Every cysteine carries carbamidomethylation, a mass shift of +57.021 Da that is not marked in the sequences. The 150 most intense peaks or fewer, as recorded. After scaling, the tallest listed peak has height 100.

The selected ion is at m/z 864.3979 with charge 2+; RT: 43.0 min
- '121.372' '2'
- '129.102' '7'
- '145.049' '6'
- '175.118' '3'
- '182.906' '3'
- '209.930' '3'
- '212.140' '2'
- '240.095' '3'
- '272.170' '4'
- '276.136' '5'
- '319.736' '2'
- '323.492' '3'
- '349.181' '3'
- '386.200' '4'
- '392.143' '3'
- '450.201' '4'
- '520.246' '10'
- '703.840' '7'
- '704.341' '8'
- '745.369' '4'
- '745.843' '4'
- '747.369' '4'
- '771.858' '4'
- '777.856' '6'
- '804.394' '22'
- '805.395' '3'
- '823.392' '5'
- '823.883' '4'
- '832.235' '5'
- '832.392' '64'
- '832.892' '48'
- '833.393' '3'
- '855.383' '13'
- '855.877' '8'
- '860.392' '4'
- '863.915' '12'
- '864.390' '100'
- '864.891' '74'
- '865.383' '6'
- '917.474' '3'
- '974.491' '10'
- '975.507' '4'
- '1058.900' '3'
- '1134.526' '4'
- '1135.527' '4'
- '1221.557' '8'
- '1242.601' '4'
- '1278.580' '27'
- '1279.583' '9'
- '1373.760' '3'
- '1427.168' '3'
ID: SSM[Oxidation]KGSCGIGGGIGGGSSR (confidence 99%)
Mods: oxidation on M3 | Calculated mass: 1726.7727 Da | Mass error: +5.0 ppm | Share of listed intensity explained: 81% | Measured neutral mass: 1726.781 Da | Cleavage: one end was not made by the enzyme | Stretches of unproven order: S1-M3, G11-I13
Peak annotations: 175.12 [y1]; 276.14 [internal-M[Oxidation]K]; 349.18 [y3]; 386.20 [b4-CH4SO]; 450.20 [b4]; 520.25 [y6]; 703.84 [y16^2]; 704.34 [y16^2 13C]; 747.37 [y9]; 804.39 [y10]; 805.40 [y10 13C]; 832.39 [prec-CH4SO^2]; 832.89 [prec-CH4SO^2 13C]; 833.39 [prec-CH4SO^2 13C2]; 855.38 [prec-H2O^2]; 855.88 [prec-H2O^2 13C]; 860.39 [b9-CH4SO]; 864.39 [prec^2]; 864.89 [prec^2 13C]; 917.47 [y11]; 974.49 [y12]; 1134.53 [y13]; 1135.53 [y13 13C]; 1221.56 [y14]; 1278.58 [y15]; 1279.58 [y15 13C]

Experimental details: Species listed for the study: Homo sapiens and Mus musculus. Protein digestion was performed with trypsin. Measurements were performed with Q Exactive as the instrument.